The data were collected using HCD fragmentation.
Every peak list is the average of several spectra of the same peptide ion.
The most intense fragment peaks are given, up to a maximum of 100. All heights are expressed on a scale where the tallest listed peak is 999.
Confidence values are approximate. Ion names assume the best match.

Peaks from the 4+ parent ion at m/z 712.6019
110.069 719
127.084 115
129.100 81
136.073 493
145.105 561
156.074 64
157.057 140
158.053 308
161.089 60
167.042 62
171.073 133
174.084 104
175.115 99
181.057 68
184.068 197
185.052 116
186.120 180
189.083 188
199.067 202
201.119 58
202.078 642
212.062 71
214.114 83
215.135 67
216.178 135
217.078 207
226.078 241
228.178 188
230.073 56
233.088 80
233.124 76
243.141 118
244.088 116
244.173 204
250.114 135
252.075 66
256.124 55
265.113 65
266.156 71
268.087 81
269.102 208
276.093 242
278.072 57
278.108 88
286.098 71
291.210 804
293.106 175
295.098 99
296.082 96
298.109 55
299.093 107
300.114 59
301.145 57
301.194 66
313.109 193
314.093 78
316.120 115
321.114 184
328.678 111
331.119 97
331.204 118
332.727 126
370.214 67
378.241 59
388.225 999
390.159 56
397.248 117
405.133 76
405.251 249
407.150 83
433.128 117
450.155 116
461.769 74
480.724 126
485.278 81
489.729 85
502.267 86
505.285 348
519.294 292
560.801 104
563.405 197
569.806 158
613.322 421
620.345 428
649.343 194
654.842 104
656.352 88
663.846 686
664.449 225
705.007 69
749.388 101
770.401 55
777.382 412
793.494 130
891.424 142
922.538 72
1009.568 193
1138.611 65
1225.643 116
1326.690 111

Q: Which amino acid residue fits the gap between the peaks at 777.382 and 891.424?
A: Observed difference: 114.042. Matching residue: asparagine (N). Residue mass: 114.043.

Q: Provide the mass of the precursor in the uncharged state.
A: Using (m/z − 1.00728) × 4, the mass is 2846.378 Da.

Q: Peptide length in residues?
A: Residues: 22.

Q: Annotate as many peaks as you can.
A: y1 = 291.210, y2 = 563.405, y3 = 664.449, y3(2+) = 332.727, y4 = 793.494, y4(2+) = 397.248, y5 = 922.538, y5(2+) = 461.769, y6 = 1009.568, y6(2+) = 505.285, y7 = 1138.611, y7(2+) = 569.806, y8 = 1225.643, y8(2+) = 613.322, y9 = 1326.690, y9(2+) = 663.846, y11(2+) = 770.401, b1 = 244.173, b2 = 331.204, b3 = 388.225, b4 = 485.278, b6 = 777.382, b7 = 891.424, y7-H2O(2+) = 560.801, y9-H2O(2+) = 654.842, b3-H2O = 370.214, a1 = 216.178, a6 = 749.388, internal NSN-H2O = 298.109, internal SNV = 301.145, internal ENS-H2O = 313.109, internal NSN = 316.120, internal ENS = 331.119, internal PYE = 390.159, internal YEN = 407.150, Imm-Y = 136.073, intact tag = 145.105

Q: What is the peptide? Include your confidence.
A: (+144.10)-VSGPYENSENSNVTSESEETK(+144.10)K(+144.10), probability 99%